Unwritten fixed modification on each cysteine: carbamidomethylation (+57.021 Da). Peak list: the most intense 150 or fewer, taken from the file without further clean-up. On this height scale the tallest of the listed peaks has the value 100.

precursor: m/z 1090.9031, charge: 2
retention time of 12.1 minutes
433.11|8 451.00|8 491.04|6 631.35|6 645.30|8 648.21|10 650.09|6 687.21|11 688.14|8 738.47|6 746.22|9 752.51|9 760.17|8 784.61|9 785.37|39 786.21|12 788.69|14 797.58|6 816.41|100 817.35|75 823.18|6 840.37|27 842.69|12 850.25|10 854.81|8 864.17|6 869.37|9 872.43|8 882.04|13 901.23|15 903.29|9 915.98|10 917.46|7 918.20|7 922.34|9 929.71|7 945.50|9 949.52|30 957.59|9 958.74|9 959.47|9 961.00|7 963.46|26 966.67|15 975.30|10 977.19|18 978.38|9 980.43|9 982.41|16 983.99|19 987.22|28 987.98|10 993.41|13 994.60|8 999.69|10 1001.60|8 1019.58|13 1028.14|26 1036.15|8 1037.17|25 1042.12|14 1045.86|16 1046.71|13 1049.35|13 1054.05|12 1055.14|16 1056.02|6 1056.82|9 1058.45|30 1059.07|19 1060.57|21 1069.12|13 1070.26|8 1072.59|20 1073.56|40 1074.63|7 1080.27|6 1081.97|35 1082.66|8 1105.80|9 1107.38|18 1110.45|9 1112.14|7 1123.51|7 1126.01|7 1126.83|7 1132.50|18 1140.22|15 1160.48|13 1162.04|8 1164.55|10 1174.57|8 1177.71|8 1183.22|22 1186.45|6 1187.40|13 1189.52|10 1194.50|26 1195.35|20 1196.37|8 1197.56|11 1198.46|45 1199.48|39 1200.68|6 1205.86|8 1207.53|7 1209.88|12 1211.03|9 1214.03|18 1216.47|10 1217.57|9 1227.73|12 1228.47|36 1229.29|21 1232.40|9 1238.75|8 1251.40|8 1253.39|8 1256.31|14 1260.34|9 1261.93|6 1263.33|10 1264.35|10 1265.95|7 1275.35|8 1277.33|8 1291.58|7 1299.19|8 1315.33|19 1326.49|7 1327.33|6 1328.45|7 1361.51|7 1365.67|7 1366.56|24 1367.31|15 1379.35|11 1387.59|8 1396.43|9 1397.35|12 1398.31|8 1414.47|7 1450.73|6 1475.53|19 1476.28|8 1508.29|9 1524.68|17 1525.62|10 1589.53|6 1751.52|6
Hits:
#1 CSQGCICKEASDKCSCCA, probability 99%
Mods: only the fixed ones | Formula: C79H133N27O33S6 | Mass error: +1.5 ppm | Explained intensity: 14% | Taxon: Mus musculus | Precursor neutral mass: 2179.792 Da
Peak labels: 433.11 is b4, 738.47 is y12(2+), 785.37 is y6, 786.21 is y6 M+1, 987.22 is y8, 1058.45 is y9, 1081.97 is precursor-H2O(2+), 1123.51 is b9, 1187.40 is y10, 1194.50 is b10, 1195.35 is b10 M+1, 1396.43 is b12, 1475.53 is y12, 1524.68 is b13, 1525.62 is b13 M+1

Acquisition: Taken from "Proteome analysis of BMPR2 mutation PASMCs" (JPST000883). Sample from Mus musculus. Sample conditions: material: pulmonary artery smooth muscle cells; treatment: hypoxia. Proteolysis: trypsin. Recorded on Orbitrap Fusion ETD. MS2 resolution: low (0.5 m/z tolerance).